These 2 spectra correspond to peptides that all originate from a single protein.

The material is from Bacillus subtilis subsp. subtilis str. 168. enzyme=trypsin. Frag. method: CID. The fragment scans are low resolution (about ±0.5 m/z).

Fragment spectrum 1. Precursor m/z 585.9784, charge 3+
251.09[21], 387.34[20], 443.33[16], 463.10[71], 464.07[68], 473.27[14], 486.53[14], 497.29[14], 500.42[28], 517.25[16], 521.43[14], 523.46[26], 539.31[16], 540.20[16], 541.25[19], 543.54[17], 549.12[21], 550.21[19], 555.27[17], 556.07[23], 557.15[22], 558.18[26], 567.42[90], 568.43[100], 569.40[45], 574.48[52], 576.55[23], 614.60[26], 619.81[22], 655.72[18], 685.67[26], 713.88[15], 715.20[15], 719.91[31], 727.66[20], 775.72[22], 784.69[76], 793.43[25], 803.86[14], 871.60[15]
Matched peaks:
y3 +VLR	387.34
y5 +NI	614.60
y6 +I	727.66
y7 +G	784.69
y8^2 +T	443.33
y15^2	793.43
b9	871.60
b14^2	685.67
b5 or y4	500.42
Possible peptides:
  AVEAEGDAQTGINIVLR (prob. 99%)

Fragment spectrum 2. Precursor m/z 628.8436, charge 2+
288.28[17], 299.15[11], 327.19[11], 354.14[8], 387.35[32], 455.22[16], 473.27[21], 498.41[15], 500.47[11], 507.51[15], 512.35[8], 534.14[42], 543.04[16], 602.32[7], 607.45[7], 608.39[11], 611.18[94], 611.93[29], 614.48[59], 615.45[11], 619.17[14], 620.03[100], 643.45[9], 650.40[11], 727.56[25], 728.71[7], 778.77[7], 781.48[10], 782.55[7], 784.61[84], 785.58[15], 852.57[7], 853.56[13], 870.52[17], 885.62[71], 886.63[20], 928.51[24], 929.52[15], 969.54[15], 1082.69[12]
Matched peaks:
y2 +LR	288.28
y3 +V	387.35
y4 +I	500.47
y5 +N	614.48
y6 +I	727.56
y7 +G	784.61
y8 +T	885.62
y9^2 +Q	507.51
y10^2 +A	543.04
b5	473.27
b7 +GI	643.45
b9 +NI	870.52
b10 +V	969.54
b11 +L	1082.69
y9-18^2	498.41
y10-18^2	534.14
b4-18	354.14
b5-18	455.22
b6-18	512.35
b9-18	852.57
b9-17	853.56
precursor-18^2	620.03
y5 iso1	615.45
y6 iso1	728.71
y7 iso1	785.58
y8 iso1	886.63
Possible peptides:
  GDAQTGINIVLR (prob. 90%)

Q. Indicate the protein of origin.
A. Chaperonin GroEL (groEL, P28598).

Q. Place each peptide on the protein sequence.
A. AVEAEGDAQTGINIVLR (426-442), GDAQTGINIVLR (431-442).

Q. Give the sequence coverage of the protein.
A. That is 17 of 544 residues, so 3%.